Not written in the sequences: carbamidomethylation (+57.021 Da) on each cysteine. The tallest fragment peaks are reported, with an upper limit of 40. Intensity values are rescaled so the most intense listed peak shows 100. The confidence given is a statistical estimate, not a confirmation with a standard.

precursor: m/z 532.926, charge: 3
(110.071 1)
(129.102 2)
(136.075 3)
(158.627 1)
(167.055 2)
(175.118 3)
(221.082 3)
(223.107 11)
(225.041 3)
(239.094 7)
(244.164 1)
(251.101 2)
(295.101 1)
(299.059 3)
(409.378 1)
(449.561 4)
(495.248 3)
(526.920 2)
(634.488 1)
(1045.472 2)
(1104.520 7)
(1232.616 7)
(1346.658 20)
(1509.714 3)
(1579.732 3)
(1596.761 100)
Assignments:
y(1) +R	175.118
y(8)^2+	495.248
y(9) +D	1104.520
y(10) +K	1232.616
y(11) +N	1346.658
y(12) +Y	1509.714
b(2) +SY	251.101
a(2)	223.107
p-18^3+	526.920
immonium Y	136.075
Candidates:
#1 SYNKDLESAEERR (confidence 99%)
Mods: none
Chemical formula: C65H105N21O26
Explained intensity: 30%
Cleavages seen: 6 of 12
Protein match: 26S proteasome non-ATPase regulatory subunit 3 (PSMD3, O43242)
Position in protein: 500-512
Organism: Homo sapiens
Neutral mass: 1595.756 Da
Residues whose order the peaks leave open: L6-R12

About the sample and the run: The analysed material came from Homo sapiens. Proteolysis: trypsin. Measurements were performed with Q Exactive Plus as the instrument. These are deconvoluted peaks, so an ion of higher charge, the precursor included, can appear at its 1+ m/z.